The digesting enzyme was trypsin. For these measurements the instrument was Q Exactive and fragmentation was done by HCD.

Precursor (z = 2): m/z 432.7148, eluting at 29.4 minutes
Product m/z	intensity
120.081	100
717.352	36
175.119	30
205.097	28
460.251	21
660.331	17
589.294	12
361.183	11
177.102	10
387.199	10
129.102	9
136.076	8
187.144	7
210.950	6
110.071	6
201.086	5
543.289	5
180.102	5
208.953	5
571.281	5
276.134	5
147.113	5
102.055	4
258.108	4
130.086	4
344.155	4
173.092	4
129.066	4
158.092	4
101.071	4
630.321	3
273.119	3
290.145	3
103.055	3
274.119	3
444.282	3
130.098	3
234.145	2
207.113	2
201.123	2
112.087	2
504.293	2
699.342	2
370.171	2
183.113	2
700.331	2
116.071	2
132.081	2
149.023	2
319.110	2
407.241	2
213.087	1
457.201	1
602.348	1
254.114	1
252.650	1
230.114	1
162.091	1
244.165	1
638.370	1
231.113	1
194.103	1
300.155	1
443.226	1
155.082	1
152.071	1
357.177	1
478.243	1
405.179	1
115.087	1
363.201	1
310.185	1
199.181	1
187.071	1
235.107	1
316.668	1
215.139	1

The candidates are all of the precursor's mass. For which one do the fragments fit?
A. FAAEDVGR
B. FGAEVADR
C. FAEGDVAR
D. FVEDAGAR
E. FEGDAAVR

The answer is B, FGAEVADR.

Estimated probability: 0.99
Matched peaks:
101.071  GA-CO internal
102.055  immonium E
112.087  immonium R-NH3
120.081  immonium F
129.066  GA internal
158.092  y(1)-NH3
173.092  AE-CO internal
175.119  y(1)
177.102  a(2)
187.071  AD internal
201.086  AE internal
205.097  b(2)
258.108  GAE internal
273.119  y(2)-NH3
276.134  b(3)
290.145  y(2)
300.155  AEV internal
344.155  y(3)-NH3
357.177  GAEV internal
361.183  y(3)
405.179  b(4)
443.226  y(4)-NH3
460.251  y(4)
571.281  y(5)-H2O
589.294  y(5)
660.331  y(6)
699.342  y(7)-H2O
700.331  y(7)-NH3
717.352  y(7)